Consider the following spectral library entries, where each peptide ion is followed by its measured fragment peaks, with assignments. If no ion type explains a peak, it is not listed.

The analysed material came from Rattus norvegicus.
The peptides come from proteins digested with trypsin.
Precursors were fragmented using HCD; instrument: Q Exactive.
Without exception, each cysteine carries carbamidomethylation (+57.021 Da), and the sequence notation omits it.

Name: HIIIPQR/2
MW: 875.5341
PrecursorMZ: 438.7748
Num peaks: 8
175.120 373 y1
223.156 999 a2
251.150 353 b2
383.202 217 y3-NH3
400.229 190 y3
513.315 170 y4
626.399 884 y5
739.476 387 y6
Conf.: 99%

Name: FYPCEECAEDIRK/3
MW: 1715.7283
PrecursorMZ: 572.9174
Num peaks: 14
283.144 999 a2
303.212 96 y2
311.143 95 b2
387.133 165 int(PCE)
416.299 438 y3
516.178 188 int(PCEE)
531.323 190 y4
660.365 99 y5
703.807 213 y11^2+
731.407 98 y6
891.445 134 y7
1020.477 178 y8
1149.516 233 y9
1309.556 174 y10
Conf.: 99%

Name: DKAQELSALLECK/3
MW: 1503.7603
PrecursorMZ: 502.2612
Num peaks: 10
147.113 804 y1
307.143 999 y2
418.175 459 y3-H2O
436.188 505 y3
549.269 849 y4
572.266 558 b5
662.351 377 y5
733.393 199 y6
820.421 429 y7
843.418 293 b8
Conf.: 99%

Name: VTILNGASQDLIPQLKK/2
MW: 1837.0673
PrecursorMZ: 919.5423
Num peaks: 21
147.112 110 y1
173.129 78 a2
183.113 103 b2-H2O
187.144 63 int(TI-CO)
201.123 192 b2
215.140 82 int(TI)
226.119 208 int(PQ)
275.209 95 y2
285.155 62 int(LNG)
296.196 400 b3-H2O
314.208 109 b3
339.204 86 int(IPQ)
388.291 55 y3
427.293 52 b4
467.299 104 int(PQLK)
613.402 999 y5
726.486 71 y6
954.598 72 y8
1169.685 221 y10
1297.744 190 y12
1411.800 205 y13
Conf.: 99%